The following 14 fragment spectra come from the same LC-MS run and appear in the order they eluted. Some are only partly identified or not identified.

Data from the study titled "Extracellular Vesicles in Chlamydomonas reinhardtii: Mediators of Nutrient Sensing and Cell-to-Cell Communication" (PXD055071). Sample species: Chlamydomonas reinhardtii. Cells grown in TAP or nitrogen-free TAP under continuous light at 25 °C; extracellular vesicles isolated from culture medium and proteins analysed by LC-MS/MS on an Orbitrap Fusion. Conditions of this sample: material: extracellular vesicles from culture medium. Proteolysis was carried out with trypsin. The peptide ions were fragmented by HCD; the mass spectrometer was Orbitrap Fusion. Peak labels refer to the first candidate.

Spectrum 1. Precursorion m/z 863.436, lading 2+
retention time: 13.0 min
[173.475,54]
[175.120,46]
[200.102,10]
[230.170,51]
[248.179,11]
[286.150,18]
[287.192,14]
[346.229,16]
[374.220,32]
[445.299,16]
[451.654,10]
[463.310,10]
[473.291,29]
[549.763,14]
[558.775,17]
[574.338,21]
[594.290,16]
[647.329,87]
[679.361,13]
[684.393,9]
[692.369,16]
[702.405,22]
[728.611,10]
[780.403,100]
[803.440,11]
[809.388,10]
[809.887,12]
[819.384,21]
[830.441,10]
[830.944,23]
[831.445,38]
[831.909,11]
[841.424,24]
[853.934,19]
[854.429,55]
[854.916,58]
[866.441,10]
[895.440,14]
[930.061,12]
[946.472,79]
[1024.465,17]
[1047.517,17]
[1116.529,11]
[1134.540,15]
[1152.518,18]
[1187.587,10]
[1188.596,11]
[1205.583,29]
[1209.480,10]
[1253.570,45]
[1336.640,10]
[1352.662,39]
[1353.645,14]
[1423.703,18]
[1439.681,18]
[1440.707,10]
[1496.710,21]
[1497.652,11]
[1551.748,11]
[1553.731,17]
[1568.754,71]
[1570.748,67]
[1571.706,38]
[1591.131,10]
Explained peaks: 175.12 is y1; 679.36 is y6; 780.40 is y7; 895.44 is y8; 1024.47 is y9; 1152.52 is y10; 1253.57 is y11; 1439.68 is y13; 287.19 is b1; 374.22 is b2; 473.29 is b3; 574.34 is b4; 702.41 is b5; 831.45 is b6; 946.47 is b7; 1047.52 is b8; 1134.54 is b9; 1205.58 is b10; 1352.66 is b11; 1423.70 is b12; 1551.75 is b13; 286.15 is y2-NH3; 684.39 is b5-H2O; 1116.53 is b9-H2O; 1187.59 is b10-H2O; 346.23 is a2; 445.30 is a3; 854.43 is precursor-H2O^2; 854.92 is precursor-NH3^2; 200.10 is int(AQ); 230.17 is intact tag; 1188.60 is b10-H2O M+1
ID: [+229.1629]-GSVTQEDTSAFAQR
ID confidence: firm, 99%

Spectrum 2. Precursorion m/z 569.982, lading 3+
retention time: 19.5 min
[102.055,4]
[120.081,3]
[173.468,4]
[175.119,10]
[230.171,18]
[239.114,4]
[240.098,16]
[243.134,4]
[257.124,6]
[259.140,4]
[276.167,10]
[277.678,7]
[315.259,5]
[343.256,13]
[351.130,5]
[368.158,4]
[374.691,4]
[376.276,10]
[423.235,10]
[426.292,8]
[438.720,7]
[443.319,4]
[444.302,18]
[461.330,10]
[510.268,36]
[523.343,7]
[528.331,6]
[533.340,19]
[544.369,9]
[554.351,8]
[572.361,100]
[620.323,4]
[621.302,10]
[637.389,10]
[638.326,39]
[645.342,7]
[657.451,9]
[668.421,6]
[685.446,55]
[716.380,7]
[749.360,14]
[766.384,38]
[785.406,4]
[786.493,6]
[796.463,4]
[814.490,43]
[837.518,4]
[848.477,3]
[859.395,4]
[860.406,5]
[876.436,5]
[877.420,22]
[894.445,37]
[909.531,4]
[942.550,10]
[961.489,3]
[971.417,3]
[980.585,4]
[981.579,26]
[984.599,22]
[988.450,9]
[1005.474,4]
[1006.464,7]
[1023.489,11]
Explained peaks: 175.12 is y1; 276.17 is y2; 423.24 is y3; 510.27 is y4; 638.33 is y5; 766.38 is y6; 894.45 is y7; 1023.49 is y8; 343.26 is b1; 444.30 is b2; 572.36 is b3; 685.45 is b4; 814.49 is b5; 942.55 is b6; 259.14 is y2-NH3; 621.30 is y5-NH3; 749.36 is y6-NH3; 374.69 is y6-H2O^2; 876.44 is y7-H2O; 877.42 is y7-NH3; 438.72 is y7-H2O^2; 1005.47 is y8-H2O; 1006.46 is y8-NH3; 426.29 is b2-H2O; 554.35 is b3-H2O; 668.42 is b4-NH3; 315.26 is a1; 544.37 is a3; 657.45 is a4; 786.49 is a5; 243.13 is int(LE); 257.12 is int(QQ); 102.06 is immonium E; 120.08 is immonium F; 230.17 is intact tag
ID: [+229.1629]-ITQLEQQQSFTR
ID confidence: firm, 99%

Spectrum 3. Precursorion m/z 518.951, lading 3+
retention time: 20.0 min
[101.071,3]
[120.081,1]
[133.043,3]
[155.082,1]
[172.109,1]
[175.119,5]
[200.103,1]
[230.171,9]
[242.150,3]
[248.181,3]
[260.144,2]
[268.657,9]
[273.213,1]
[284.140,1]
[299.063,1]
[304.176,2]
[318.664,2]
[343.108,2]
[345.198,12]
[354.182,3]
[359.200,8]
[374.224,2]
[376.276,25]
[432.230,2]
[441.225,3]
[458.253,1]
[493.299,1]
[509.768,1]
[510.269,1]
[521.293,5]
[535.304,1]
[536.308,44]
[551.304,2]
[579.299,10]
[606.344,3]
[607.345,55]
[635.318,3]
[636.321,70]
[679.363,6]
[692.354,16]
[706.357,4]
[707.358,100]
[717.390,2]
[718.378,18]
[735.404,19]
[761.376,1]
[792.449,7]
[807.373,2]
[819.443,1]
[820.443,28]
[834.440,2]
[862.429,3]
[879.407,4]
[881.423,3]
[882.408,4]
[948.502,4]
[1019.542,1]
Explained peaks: 376.28 is y1; 536.31 is y2; 268.66 is y2^2; 607.35 is y3; 304.18 is y3^2; 735.40 is y4; 374.22 is b2; 521.29 is b3; 636.32 is b4; 707.36 is b5; 820.44 is b6; 948.50 is b7; 1019.54 is b8; 260.14 is y2-NH3^2; 717.39 is y4-H2O; 718.38 is y4-NH3; 493.30 is a3; 679.36 is a5; 792.45 is a6; 172.11 is int(QA-CO); 200.10 is int(QA); 242.15 is int(LQ); 101.07 is immonium Q; 120.08 is immonium F; 133.04 is immonium C(cam); 230.17 is intact tag
ID: [+229.1629]-SGFDALQAC[+57.0215]K[+229.1629]
ID confidence: firm, 99%

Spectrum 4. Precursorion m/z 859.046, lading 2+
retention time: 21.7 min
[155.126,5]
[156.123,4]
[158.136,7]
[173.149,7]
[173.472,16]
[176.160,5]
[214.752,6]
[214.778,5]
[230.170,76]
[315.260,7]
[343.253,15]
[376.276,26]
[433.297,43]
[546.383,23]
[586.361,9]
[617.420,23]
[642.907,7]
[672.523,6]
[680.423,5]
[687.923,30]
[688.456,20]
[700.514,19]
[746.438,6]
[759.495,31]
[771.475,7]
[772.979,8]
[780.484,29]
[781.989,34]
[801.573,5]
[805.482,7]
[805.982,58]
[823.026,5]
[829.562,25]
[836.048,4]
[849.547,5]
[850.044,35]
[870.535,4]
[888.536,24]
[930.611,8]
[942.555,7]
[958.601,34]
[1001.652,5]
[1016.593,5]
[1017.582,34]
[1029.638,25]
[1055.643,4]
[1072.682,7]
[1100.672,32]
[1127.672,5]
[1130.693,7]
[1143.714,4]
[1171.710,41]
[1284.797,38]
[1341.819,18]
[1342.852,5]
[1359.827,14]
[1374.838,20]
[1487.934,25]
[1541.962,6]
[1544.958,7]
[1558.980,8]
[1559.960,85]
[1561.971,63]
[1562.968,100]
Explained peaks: 376.28 is y1; 433.30 is y2; 546.38 is y3; 617.42 is y4; 688.46 is y5; 759.50 is y6; 888.54 is y7; 1017.58 is y8; 1374.84 is y9; 687.92 is y9^2; 343.25 is b1; 700.51 is b2; 829.56 is b3; 958.60 is b4; 1029.64 is b5; 1100.67 is b6; 1171.71 is b7; 586.36 is b7^2; 1284.80 is b8; 642.91 is b8^2; 1341.82 is b9; 870.54 is y7-H2O; 315.26 is a1; 672.52 is a2; 930.61 is a4; 1072.68 is a6; 1143.71 is a7; 850.04 is precursor-H2O^2; 230.17 is intact tag
ID: [+229.1629]-LK[+229.1629]EEAAALGK[+229.1629]
ID confidence: firm, 99%

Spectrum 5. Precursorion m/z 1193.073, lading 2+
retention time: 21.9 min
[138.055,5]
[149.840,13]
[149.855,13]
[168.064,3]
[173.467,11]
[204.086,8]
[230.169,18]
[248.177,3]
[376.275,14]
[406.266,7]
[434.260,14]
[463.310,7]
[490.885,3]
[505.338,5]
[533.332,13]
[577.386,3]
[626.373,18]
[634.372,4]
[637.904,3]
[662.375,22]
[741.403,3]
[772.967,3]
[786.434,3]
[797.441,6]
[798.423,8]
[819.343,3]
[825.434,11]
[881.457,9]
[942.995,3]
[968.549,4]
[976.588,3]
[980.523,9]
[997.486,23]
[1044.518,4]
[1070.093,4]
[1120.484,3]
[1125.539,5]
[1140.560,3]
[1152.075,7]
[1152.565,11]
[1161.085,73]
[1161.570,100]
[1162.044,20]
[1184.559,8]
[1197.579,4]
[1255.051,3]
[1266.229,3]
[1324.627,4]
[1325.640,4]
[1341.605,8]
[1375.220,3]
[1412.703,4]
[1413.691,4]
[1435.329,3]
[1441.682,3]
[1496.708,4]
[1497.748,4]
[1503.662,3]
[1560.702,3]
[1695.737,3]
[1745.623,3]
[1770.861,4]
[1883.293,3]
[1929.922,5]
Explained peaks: 376.28 is y1; 463.31 is y2; 626.37 is y3; 741.40 is y4; 798.42 is y5; 1044.52 is y7; 1503.66 is y11; 1560.70 is y12; 434.26 is b2; 533.33 is b3; 662.38 is b4; 825.43 is b5; 997.49 is b7; 1125.54 is b8; 1341.61 is b10; 881.46 is y6-CH4SO; 980.52 is y7-CH4SO; 1496.71 is y12-CH4SO; 406.27 is a2; 505.34 is a3; 634.37 is a4; 797.44 is a5; 1184.56 is precursor-NH3^2; 230.17 is intact tag
ID: [+229.1629]-GFVEYGDQTDVM[+15.9949]GDYSK[+229.1629]
ID confidence: firm, 99%

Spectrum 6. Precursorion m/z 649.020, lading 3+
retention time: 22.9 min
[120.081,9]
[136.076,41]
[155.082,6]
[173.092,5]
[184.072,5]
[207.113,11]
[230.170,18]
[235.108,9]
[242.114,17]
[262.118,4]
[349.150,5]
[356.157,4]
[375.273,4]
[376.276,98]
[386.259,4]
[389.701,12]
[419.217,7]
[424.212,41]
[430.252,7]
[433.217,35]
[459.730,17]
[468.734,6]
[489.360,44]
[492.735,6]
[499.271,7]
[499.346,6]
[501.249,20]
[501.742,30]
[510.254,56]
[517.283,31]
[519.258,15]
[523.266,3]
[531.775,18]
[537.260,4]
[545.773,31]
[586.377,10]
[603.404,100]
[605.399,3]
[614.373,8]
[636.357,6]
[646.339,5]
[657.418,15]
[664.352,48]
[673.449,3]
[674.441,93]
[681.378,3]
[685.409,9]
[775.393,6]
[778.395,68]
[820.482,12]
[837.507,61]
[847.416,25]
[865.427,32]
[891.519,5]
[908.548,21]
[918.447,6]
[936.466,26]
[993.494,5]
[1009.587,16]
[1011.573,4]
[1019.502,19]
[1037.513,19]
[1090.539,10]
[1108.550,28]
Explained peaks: 376.28 is y1; 489.36 is y2; 603.40 is y3; 674.44 is y4; 837.51 is y5; 908.55 is y6; 1009.59 is y7; 430.25 is b2; 517.28 is b3; 664.35 is b4; 778.40 is b5; 865.43 is b6; 936.47 is b7; 1037.51 is b8; 1108.55 is b9; 586.38 is y3-NH3; 657.42 is y4-NH3; 820.48 is y5-NH3; 891.52 is y6-NH3; 499.27 is b3-H2O; 646.34 is b4-H2O; 847.42 is b6-H2O; 918.45 is b7-H2O; 1019.50 is b8-H2O; 1090.54 is b9-H2O; 636.36 is a4; 155.08 is int(AT-H2O); 173.09 is int(AT); 207.11 is int(SF-CO); 235.11 is int(SF); 262.12 is int(FN); 349.15 is int(SFN); 120.08 is immonium F; 136.08 is immonium Y; 230.17 is intact tag
ID: [+229.1629]-EASFNSATAYANIK[+229.1629]
ID confidence: firm, 99%

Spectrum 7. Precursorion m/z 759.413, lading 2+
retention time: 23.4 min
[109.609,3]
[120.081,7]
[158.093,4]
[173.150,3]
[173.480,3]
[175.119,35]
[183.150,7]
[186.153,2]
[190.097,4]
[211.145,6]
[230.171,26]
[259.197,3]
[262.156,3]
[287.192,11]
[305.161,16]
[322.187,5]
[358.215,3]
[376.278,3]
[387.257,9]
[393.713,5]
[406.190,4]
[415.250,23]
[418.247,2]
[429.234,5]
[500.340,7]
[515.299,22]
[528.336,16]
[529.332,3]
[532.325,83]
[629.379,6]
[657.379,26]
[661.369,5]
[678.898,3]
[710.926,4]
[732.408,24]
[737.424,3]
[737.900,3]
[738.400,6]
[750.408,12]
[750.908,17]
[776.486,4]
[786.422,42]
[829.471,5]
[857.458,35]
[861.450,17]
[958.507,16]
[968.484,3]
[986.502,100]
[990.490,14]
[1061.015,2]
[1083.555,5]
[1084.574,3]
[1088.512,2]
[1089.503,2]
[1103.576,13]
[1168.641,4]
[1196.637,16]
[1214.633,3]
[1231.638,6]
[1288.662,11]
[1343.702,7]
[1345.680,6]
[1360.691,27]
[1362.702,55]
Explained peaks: 175.12 is y1; 322.19 is y2; 532.33 is y4; 661.37 is y5; 732.41 is y6; 861.45 is y7; 990.49 is y8; 1103.58 is y9; 1231.64 is y10; 287.19 is b1; 415.25 is b2; 528.34 is b3; 657.38 is b4; 786.42 is b5; 857.46 is b6; 986.50 is b7; 1083.56 is b8; 1196.64 is b9; 1343.70 is b10; 158.09 is y1-NH3; 305.16 is y2-NH3; 418.25 is y3-NH3; 515.30 is y4-NH3; 968.48 is b7-H2O; 259.20 is a1; 387.26 is a2; 500.34 is a3; 629.38 is a4; 958.51 is a7; 1168.64 is a9; 750.41 is precursor-H2O^2; 183.15 is int(PL-CO); 211.15 is int(PL); 358.22 is int(PLF); 120.08 is immonium F; 230.17 is intact tag; 750.91 is precursor-H2O^2 M+1
ID: [+229.1629]-GQLEEAEPLFR
ID confidence: firm, 99%

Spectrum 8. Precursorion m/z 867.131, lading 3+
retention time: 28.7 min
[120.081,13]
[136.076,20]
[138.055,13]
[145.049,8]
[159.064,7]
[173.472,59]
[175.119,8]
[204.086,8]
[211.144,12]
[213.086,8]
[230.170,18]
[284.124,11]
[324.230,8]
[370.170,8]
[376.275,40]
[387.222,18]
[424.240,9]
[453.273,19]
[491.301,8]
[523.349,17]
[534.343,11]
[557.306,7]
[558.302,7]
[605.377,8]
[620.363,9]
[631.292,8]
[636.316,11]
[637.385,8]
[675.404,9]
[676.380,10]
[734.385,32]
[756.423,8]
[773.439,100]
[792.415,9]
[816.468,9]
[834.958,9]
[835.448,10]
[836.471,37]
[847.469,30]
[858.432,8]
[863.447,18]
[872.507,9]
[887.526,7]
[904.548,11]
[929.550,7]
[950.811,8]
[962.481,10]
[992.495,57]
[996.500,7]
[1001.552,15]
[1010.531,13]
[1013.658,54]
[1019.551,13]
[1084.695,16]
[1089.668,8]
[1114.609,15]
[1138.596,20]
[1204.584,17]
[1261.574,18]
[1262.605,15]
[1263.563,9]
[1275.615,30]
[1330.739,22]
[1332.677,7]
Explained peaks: 376.28 is y1; 491.30 is y2; 676.38 is y4; 773.44 is y5; 387.22 is y5^2; 872.51 is y6; 1001.55 is y7; 1114.61 is y8; 636.32 is b4; 863.45 is b6; 992.50 is b7; 1204.58 is b9; 1275.62 is b10; 756.42 is y5-NH3; 835.45 is a6; 284.12 is int(PDA); 324.23 is int(PLL); 453.27 is int(PLLE); 136.08 is immonium Y; 230.17 is intact tag
ID: [+229.1629]-DYAGVQEPDAPLLEVPGQDK[+229.1629]
ID confidence: firm, 98%

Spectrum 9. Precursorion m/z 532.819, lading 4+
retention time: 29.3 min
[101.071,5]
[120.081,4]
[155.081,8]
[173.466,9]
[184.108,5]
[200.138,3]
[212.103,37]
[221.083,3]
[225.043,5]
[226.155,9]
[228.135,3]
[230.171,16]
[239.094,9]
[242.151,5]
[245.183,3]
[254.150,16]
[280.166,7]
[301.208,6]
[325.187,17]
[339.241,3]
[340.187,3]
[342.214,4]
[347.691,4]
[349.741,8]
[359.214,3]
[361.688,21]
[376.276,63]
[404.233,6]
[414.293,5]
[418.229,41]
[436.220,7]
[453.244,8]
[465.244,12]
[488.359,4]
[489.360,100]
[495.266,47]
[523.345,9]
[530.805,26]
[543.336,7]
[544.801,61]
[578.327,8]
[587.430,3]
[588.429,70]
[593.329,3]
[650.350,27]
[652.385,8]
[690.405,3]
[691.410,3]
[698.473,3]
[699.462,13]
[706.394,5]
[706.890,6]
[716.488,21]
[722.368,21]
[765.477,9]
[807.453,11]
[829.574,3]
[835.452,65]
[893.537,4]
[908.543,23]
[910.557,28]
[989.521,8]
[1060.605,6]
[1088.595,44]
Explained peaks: 376.28 is y1; 489.36 is y2; 245.18 is y2^2; 588.43 is y3; 716.49 is y4; 829.57 is y5; 359.21 is b1; 593.33 is b3; 722.37 is b4; 361.69 is b4^2; 835.45 is b5; 418.23 is b5^2; 989.52 is b7; 495.27 is b7^2; 1088.60 is b8; 544.80 is b8^2; 650.35 is b10^2; 706.89 is b11^2; 698.47 is y4-H2O; 699.46 is y4-NH3; 807.45 is a5; 1060.61 is a8; 155.08 is int(PG); 184.11 is int(PN-CO); 200.14 is int(NL-CO); 212.10 is int(PN); 228.14 is int(NL); 242.15 is int(LQ); 254.15 is int(PGV); 325.19 is int(PNL); 340.19 is int(PEI); 453.24 is int(PNLQ); 465.24 is int(PGVPN); 578.33 is int(PGVPNL); 101.07 is immonium Q; 230.17 is intact tag
ID: [+229.1629]-EHPEIPGVPNLQVIK[+229.1629]
ID confidence: firm, 99%

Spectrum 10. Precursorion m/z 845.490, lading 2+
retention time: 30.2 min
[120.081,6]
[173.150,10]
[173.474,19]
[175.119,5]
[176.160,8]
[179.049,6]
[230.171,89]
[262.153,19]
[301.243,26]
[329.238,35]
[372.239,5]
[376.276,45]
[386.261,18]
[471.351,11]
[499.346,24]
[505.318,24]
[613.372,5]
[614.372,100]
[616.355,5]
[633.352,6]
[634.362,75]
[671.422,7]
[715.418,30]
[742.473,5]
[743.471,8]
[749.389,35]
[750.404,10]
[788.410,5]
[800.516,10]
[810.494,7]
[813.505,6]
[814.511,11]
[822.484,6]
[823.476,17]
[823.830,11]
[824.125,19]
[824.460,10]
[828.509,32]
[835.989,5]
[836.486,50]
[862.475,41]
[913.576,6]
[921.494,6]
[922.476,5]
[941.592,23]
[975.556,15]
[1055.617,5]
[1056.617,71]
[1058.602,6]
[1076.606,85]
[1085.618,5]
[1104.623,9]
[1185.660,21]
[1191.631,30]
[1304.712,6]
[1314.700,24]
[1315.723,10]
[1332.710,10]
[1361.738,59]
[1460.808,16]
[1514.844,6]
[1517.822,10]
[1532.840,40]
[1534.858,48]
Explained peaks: 376.28 is y1; 505.32 is y2; 634.36 is y3; 749.39 is y4; 862.48 is y5; 975.56 is y6; 1076.61 is y7; 1191.63 is y8; 1304.71 is y9; 1361.74 is y10; 329.24 is b1; 386.26 is b2; 499.35 is b3; 614.37 is b4; 715.42 is b5; 828.51 is b6; 941.59 is b7; 1056.62 is b8; 1185.66 is b9; 1314.70 is b10; 616.36 is y3-H2O; 1058.60 is y7-H2O; 810.49 is b6-H2O; 301.24 is a1; 471.35 is a3; 836.49 is precursor-H2O^2; 230.17 is intact tag
ID: [+229.1629]-VGLDTILDEEK[+229.1629]
ID confidence: firm, 99%

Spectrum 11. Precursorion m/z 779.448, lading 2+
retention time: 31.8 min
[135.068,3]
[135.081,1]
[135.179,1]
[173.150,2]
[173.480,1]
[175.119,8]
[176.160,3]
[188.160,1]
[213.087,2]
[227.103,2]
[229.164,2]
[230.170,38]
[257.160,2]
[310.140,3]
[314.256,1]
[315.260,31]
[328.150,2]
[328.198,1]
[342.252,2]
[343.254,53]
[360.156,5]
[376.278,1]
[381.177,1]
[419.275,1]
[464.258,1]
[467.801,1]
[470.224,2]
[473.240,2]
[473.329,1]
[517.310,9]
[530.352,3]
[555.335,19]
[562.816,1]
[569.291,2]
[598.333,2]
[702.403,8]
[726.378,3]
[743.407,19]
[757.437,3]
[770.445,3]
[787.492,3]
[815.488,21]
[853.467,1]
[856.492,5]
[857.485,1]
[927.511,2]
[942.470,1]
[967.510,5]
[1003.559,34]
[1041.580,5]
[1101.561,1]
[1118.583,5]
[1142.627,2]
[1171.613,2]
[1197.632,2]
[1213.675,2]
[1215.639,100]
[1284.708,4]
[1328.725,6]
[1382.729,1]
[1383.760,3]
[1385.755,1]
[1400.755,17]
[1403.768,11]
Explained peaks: 175.12 is y1; 517.31 is y5; 743.41 is y7; 856.49 is y8; 1003.56 is y9; 1118.58 is y10; 1215.64 is y11; 343.25 is b1; 555.34 is b3; 702.40 is b4; 815.49 is b5; 1041.58 is b7; 1142.63 is b8; 1213.68 is b9; 1284.71 is b10; 257.16 is y2-NH3; 328.20 is y3-NH3; 726.38 is y7-NH3; 1101.56 is y10-NH3; 1197.63 is y11-H2O; 315.26 is a1; 787.49 is a5; 770.45 is precursor-H2O^2; 213.09 is int(PD); 227.10 is int(PE); 310.14 is int(PET-H2O); 328.15 is int(PET); 360.16 is int(PDF); 470.22 is int(PETAA); 473.24 is int(PDFL); 569.29 is int(PETAAV); 230.17 is intact tag
ID: [+229.1629]-LPDFLPETAAVR
ID confidence: firm, 99%

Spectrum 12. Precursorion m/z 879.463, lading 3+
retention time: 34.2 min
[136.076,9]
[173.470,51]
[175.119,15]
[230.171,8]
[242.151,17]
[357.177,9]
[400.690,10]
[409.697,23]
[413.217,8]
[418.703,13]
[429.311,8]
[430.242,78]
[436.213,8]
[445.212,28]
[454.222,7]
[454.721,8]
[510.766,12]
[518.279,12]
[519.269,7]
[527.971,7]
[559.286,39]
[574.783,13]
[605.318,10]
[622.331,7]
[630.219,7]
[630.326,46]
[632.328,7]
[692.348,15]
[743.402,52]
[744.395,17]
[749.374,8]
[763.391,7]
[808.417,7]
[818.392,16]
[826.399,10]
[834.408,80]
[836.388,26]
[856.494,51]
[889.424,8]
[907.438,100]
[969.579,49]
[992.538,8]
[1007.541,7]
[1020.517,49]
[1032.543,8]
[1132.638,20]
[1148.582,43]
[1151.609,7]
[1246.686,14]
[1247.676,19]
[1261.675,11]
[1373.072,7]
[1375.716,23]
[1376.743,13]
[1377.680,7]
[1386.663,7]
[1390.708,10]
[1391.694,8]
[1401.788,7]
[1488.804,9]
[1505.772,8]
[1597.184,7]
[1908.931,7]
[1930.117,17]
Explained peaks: 175.12 is y1; 430.24 is y4; 559.29 is y5; 630.33 is y6; 743.40 is y7; 856.49 is y8; 969.58 is y9; 1132.64 is y10; 1246.69 is y11; 1375.72 is y12; 1488.80 is y13; 518.28 is b4; 605.32 is b5; 692.35 is b6; 749.37 is b7; 836.39 is b8; 907.44 is b9; 1020.52 is b10; 1148.58 is b11; 1261.68 is b12; 1390.71 is b13; 413.22 is y4-NH3; 1007.54 is y19-H2O^2; 1151.61 is y23-H2O^2; 818.39 is b8-H2O; 889.42 is b9-H2O; 242.15 is int(LQ); 357.18 is int(LEN); 136.08 is immonium Y; 230.17 is intact tag
ID: [+229.1629]-SGGSSSGSALQLENYLLLAEPSAR
ID confidence: firm, 99%

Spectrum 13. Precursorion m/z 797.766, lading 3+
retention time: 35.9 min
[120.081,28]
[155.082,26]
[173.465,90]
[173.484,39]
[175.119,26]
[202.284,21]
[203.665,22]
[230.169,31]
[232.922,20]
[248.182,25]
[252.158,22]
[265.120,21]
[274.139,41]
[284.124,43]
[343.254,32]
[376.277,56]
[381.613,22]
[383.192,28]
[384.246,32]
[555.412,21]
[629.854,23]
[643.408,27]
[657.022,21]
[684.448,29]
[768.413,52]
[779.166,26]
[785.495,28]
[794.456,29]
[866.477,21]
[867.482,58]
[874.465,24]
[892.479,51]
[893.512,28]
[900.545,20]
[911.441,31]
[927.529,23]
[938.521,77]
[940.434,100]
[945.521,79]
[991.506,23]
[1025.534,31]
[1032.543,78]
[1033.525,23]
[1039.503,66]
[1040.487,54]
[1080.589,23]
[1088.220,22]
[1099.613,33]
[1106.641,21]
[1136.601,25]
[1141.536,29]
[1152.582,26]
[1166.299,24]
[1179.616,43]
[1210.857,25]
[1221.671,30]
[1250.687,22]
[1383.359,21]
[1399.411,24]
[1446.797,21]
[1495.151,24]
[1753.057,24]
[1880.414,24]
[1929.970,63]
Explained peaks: 175.12 is y1; 874.47 is y8; 1032.54 is y10; 1179.62 is y11; 555.41 is b3; 684.45 is b4; 785.50 is b5; 945.52 is b6; 1099.61 is b8; 1446.80 is b11; 927.53 is b6-H2O; 120.08 is immonium F; 230.17 is intact tag
ID: [+229.1629]-VLLETC[+57.0215]PGLFSADEATGLLR
ID confidence: good, 95%

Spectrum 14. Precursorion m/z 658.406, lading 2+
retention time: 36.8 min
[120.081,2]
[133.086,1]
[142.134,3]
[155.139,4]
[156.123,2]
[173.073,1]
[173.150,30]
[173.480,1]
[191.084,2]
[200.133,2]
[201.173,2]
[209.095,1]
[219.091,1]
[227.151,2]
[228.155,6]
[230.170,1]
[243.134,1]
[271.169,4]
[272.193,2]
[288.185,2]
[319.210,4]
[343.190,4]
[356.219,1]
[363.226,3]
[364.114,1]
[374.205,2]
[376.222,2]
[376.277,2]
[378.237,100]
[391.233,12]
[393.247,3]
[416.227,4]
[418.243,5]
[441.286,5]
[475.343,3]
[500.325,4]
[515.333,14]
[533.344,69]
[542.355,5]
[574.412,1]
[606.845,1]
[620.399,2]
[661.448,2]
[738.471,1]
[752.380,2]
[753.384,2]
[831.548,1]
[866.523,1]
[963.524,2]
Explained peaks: no assignments
ID: no confident match